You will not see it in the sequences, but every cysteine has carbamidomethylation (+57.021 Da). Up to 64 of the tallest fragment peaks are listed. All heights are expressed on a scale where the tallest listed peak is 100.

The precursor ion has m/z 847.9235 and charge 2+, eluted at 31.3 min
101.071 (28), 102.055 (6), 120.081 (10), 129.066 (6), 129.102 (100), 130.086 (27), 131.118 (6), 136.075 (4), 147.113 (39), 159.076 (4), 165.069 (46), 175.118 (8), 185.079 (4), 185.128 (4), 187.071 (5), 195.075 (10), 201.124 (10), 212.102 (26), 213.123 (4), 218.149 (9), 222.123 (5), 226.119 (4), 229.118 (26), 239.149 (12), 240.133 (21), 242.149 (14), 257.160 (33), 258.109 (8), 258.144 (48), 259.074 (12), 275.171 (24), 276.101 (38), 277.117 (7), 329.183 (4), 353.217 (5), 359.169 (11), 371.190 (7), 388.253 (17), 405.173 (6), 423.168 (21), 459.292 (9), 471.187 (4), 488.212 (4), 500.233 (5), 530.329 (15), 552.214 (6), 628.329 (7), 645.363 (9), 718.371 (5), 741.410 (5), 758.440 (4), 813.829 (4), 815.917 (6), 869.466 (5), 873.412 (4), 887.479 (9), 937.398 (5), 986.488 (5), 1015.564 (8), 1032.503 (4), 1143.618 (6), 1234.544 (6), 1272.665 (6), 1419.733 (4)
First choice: M(ox)QFEQKEIDAALQK
Confidence: 0.99
Formula: C73H119N19O25S | Mass error: -1.2 ppm | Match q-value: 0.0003 | Taxon: Mus musculus
Peak labels: 101.071 -> imm Q | 102.055 -> imm E | 120.081 -> imm F | 129.102 -> y1-H2O | 130.086 -> y1-NH3 | 147.113 -> y1 | 159.076 -> int(DA-CO) | 185.128 -> int(AL) | 187.071 -> int(DA) | 201.124 -> int(ID-CO) | 212.102 -> b2-CH4SO | 229.118 -> int(ID) | 242.149 -> int(LQ) | 257.160 -> y2-H2O | 258.109 -> int(EQ) | 258.144 -> y2-NH3 | 259.074 -> b2-NH3 | 275.171 -> y2 | 276.101 -> b2 | 277.117 -> int(FE) | 359.169 -> b3-CH4SO | 371.190 -> int(IDAA) | 388.253 -> y3 | 405.173 -> int(QFE) | 423.168 -> b3 | 459.292 -> y4 | 488.212 -> b4-CH4SO | 530.329 -> y5 | 552.214 -> b4 | 628.329 -> y6-NH3 | 645.363 -> y6 | 741.410 -> y7-NH3 | 758.440 -> y7 | 869.466 -> y8-H2O | 873.412 -> b7-CH4SO | 887.479 -> y8 | 937.398 -> b7 | 986.488 -> b8-CH4SO | 1015.564 -> y9 | 1143.618 -> y10 | 1272.665 -> y11 | 1419.733 -> y12

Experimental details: Organism(s): Mus musculus. The digestion used trypsin. How were the spectra acquired? On Q Exactive HF, using HCD.